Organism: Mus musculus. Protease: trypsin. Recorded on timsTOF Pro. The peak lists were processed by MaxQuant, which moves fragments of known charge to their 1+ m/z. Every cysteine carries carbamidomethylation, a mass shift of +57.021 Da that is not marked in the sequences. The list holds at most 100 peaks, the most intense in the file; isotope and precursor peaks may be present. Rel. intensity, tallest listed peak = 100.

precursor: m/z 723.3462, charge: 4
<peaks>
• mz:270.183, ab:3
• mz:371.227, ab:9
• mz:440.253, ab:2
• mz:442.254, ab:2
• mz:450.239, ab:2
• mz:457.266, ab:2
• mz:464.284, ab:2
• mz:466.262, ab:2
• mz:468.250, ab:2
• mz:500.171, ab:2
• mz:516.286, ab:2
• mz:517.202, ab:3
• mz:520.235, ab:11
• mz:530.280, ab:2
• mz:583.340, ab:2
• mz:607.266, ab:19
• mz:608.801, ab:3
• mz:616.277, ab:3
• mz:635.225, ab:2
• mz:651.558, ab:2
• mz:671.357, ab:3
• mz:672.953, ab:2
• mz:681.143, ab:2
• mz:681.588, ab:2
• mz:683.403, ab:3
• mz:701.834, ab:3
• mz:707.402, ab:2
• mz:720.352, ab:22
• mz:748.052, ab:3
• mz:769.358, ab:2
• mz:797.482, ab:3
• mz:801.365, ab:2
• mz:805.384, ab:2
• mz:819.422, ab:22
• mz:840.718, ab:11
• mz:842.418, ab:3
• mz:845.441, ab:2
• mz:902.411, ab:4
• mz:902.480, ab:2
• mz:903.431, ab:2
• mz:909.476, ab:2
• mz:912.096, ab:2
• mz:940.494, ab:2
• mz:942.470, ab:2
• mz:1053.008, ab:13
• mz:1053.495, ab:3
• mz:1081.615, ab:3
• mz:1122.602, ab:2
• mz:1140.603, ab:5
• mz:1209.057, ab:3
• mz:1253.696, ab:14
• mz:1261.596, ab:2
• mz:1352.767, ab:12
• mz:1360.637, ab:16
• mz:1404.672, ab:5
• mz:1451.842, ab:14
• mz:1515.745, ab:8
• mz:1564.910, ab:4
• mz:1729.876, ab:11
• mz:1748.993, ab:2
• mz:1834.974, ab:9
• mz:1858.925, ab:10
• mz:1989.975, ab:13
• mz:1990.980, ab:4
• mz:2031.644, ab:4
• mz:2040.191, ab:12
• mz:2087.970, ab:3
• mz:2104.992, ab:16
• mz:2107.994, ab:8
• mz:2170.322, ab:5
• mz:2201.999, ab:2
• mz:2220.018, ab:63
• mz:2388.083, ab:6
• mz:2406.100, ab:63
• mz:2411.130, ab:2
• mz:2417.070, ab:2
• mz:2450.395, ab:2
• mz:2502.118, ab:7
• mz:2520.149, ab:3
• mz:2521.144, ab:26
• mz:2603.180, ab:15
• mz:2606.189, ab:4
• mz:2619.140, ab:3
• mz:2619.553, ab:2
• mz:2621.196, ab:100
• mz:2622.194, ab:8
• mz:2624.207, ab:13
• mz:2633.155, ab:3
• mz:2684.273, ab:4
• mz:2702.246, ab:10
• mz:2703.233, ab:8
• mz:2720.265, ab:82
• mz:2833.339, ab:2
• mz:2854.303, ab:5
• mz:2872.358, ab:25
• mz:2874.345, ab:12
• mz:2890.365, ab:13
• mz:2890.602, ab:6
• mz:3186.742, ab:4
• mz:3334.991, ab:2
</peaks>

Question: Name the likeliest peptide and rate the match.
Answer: GIVTNWDDMEK[hydroxyisobutyryl]IWHHTFYNELR
Confidence in the match: 0.90

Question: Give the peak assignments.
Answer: 2621.196 is y19, 2720.265 is y20, 2220.018 is y16, 2406.100 is y17, 1360.637 is y20(2+), 2104.992 is y15, 2603.180 is b20, 2890.365 is parent, 1989.975 is y14, 1053.008 is y15(2+), 1729.876 is y12, 840.718 is y18(3+), 1858.925 is y13, 2702.246 is y20-H2O, 371.227 is b4, 1515.745 is y11, 2703.233 is y20-H2O 13C, 2622.194 is y19 13C, 2502.118 is y18-H2O, 2388.083 is y17-H2O, 1990.980 is y14 13C, 608.801 is y9(2+), 701.834 is y10(2+), 270.183 is b3, 671.357 is b6, 2087.970 is y15-NH3, 2520.149 is y18, 517.202 is TNWD internal, 769.358 is b7-NH3, 468.250 is b5-NH3, 457.266 is EK[hydroxyisobutyryl]I internal, 942.470 is y7, 2833.339 is y21, 2201.999 is y16-H2O